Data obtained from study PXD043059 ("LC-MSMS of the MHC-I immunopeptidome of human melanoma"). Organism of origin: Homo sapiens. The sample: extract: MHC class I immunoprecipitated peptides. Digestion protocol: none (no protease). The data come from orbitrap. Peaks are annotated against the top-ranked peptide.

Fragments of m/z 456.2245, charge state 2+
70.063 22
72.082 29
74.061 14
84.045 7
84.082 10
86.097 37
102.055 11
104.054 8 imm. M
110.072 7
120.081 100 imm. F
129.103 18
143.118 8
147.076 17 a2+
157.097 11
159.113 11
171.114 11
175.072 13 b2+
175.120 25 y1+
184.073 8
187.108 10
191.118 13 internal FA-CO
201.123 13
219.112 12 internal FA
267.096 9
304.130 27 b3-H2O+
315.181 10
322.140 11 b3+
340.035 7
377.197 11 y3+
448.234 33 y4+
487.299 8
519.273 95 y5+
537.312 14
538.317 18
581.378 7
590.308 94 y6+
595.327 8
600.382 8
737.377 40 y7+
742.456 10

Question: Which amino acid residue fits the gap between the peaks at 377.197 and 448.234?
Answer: That is a gap of 71.037, so it matches alanine (A) (residue mass 71.037).

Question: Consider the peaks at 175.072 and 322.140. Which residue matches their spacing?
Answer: That is a gap of 147.068, so it matches phenylalanine (F) (residue mass 147.068).

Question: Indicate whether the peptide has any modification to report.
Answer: No reportable modification.

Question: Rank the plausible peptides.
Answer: SSFAAAMAR [almost certain]

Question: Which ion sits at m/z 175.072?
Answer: The peak at m/z 175.072 is the ion b2+, which here means the first 2 residues (SS), charge 1+.

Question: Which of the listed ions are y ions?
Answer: y1, y3, y4, y5, y6 and y7.

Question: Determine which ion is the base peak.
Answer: m/z 120.081 is assigned as imm. F, that is, the immonium ion of phenylalanine.